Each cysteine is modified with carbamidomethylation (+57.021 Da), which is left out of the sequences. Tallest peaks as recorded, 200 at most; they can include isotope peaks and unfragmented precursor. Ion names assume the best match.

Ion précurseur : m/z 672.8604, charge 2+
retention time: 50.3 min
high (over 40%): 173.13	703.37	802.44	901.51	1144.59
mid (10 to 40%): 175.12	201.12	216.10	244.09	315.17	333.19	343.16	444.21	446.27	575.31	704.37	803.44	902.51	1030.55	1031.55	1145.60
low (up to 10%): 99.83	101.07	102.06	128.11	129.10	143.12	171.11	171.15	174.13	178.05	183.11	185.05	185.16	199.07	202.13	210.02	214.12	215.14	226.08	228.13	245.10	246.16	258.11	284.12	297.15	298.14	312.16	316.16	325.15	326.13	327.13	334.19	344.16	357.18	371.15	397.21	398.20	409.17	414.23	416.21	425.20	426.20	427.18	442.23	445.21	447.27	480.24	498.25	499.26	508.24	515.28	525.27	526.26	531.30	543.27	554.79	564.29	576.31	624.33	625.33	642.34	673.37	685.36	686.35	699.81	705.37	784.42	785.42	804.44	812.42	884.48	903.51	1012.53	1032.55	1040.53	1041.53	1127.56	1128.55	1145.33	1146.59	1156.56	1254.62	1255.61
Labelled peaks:
m/z 175.12: y1 +R
m/z 246.16: y2 +A
m/z 333.19: y3 +S
m/z 446.27: y4 +L
m/z 575.31: y5 +E
m/z 703.37: y6 +Q
m/z 802.44: y7 +V
m/z 901.51: y8 +V
m/z 1030.55: y9 +E
m/z 1144.59: y10 +N
m/z 201.12: b2 +TV
m/z 315.17: b3 +N
m/z 444.21: b4 +E
m/z 543.27: b5 +V
m/z 642.34: b6 +V
m/z 1012.53: b9 +QEL
m/z 316.16: y3-NH3
m/z 685.36: y6-H2O
m/z 686.35: y6-NH3
m/z 784.42: y7-H2O
m/z 884.48: y8-NH3
m/z 1127.56: y10-NH3
m/z 564.29: y10-NH3²⁺
m/z 183.11: b2-H2O
m/z 297.15: b3-H2O
m/z 298.14: b3-NH3
m/z 426.20: b4-H2O
m/z 427.18: b4-NH3
m/z 525.27: b5-H2O
m/z 624.33: b6-H2O
m/z 173.13: a2
m/z 416.21: a4
m/z 515.28: a5
m/z 214.12: int VN
m/z 216.10: int NE-CO
m/z 226.08: int NE-H2O
m/z 228.13: int VQ
m/z 244.09: int NE
m/z 258.11: int QE
m/z 325.15: int VNE-H2O
m/z 343.16: int VNE
m/z 357.18: int VQE
m/z 442.23: int VNEV
m/z 101.07: Imm-Q
m/z 102.06: Imm-E
m/z 174.13: a2 13C
m/z 202.13: b2 13C
m/z 245.10: int NE 13C
m/z 334.19: y3 13C
m/z 344.16: int VNE 13C
m/z 445.21: b4 13C
m/z 447.27: y4 13C
m/z 576.31: y5 13C
m/z 704.37: y6 13C
m/z 705.37: y6 13C2
m/z 803.44: y7 13C
m/z 804.44: y7 13C2
m/z 902.51: y8 13C
m/z 903.51: y8 13C2
m/z 1031.55: y9 13C
m/z 1032.55: y9 13C2
m/z 1128.55: y10-NH3 13C
m/z 1145.60: y10 13C
m/z 1146.59: y10 13C2
ID: TVNEVVQELSAR
Confidence in the match: firm
Calculated monoisotopic mass: 1343.7045 Da
Precursor mass error: +1.3 ppm
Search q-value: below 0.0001
From protein: Elongation factor Ts (tsf, A0A9R0NTU0)
Position in protein: 116-127
Protein's organism: Amycolatopsis mediterranei
Order not shown by the fragments: T1-V2

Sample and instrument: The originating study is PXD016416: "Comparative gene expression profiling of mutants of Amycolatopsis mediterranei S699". Sample source (organism): Amycolatopsis mediterranei S699. Sample details: material: cells. Protease for the digest: trypsin. Measured on Q Exactive.